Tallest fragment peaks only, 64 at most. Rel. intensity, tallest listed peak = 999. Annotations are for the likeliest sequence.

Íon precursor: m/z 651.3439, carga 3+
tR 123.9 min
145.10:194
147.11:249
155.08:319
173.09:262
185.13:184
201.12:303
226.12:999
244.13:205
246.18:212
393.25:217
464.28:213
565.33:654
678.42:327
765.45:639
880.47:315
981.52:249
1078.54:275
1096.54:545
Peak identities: 147.11 y(1) +K | 246.18 y(2) +V | 393.25 y(3) +F | 464.28 y(4) +A | 565.33 y(5) +T | 678.42 y(6) +L | 765.45 y(7) +S | 880.47 y(8) +D | 981.52 y(9) +T | 1096.54 y(10) +D | 173.09 b(2) +AT | 244.13 b(3) +A | 1078.54 y(10)-18 | 155.08 b(2)-18 | 226.12 b(3)-18 | 145.10 a(2) | 185.13 internal LA | 201.12 internal SL
Leading candidate: ATAVLATDIDTDSLTAFVK
Certainty: 0.99
Runners-up: n/a
Modified residues: none | Precursor error: -2.6 ppm | Share of listed intensity explained: 100% | Bond coverage: 12 of 18 | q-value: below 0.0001 | Source protein: Protein disulfide-isomerase (PDI, O48949) | Protein positions: 239-257 | Species: Chlamydomonas reinhardtii | Observed mass: 1951.010 Da | Order not fixed by the main ion series: A1-T2, V4-I9

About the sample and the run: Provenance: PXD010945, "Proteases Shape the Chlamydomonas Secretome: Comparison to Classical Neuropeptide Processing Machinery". The sample derives from Chlamydomonas reinhardtii. The sample: material: soluble secretome of mating gametes; extract: SDS-PAGE gel slice, tryptic digest. For digestion, trypsin was used. Spectra were acquired on Orbitrap Fusion.